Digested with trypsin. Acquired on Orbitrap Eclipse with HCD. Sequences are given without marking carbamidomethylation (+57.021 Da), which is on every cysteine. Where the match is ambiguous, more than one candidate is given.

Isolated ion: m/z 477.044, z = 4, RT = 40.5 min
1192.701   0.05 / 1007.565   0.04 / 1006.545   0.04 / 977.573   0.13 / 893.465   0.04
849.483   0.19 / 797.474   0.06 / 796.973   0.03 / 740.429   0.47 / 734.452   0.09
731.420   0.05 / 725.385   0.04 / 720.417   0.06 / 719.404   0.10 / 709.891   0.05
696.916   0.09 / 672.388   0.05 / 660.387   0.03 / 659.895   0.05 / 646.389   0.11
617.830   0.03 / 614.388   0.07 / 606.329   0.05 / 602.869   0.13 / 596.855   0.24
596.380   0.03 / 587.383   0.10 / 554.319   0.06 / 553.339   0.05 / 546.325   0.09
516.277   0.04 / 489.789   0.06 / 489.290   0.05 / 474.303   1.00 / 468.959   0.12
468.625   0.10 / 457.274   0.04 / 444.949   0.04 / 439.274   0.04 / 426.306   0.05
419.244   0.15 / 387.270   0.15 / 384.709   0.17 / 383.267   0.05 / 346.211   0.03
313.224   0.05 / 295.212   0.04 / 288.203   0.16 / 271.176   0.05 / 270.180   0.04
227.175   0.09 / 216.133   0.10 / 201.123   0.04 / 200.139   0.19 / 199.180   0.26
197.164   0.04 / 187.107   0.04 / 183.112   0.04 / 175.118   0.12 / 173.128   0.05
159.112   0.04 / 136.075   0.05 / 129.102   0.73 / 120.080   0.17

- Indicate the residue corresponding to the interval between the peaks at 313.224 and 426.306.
  The gap is 113.082, which matches leucine or isoleucine (L/I), residue mass 113.084.

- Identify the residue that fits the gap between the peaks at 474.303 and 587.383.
  The gap amounts to 113.080; the matching residue is leucine or isoleucine (L/I) at residue mass 113.084.

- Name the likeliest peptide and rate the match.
  AKLISTVSKKDFISVLR [99%]

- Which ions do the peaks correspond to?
  474.303 y4, 740.429 y13^2, 199.180 int(LI-28), 596.855 y10^2, 849.483 y7, 200.139 b2, 120.080 Imm-F, 288.203 y2, 387.270 y3, 977.573 y8, 175.118 y1, 646.389 y11^2, 216.133 int(SK), 587.383 y5, 696.916 y12^2, 734.452 y6, 227.175 int(LI), 614.388 b6, 797.474 y14^2+i, 489.789 y8^2+i, 313.224 b3, 731.420 y13-18^2, 271.176 y2-17, 489.290 y8^2, 1192.701 y10, 553.339 y9^2, 426.306 b4, 173.128 int(IS-28), 659.895 b12^2, 295.212 b3-18, 183.112 b2-17, 187.107 int(VS), 201.123 int(IS), 159.112 int(VS-28), 457.274 y4-17, 796.973 y14^2, 596.380 b6-18

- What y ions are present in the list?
  y1, y2, y3, y4, y5, y6, y7, y8, y9, y10, y11, y12, y13 and y14.

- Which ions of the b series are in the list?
  b2, b3, b4, b6 and b12.

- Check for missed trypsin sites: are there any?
  Cleavage was missed after K2, K9 and K10, for a total of 3.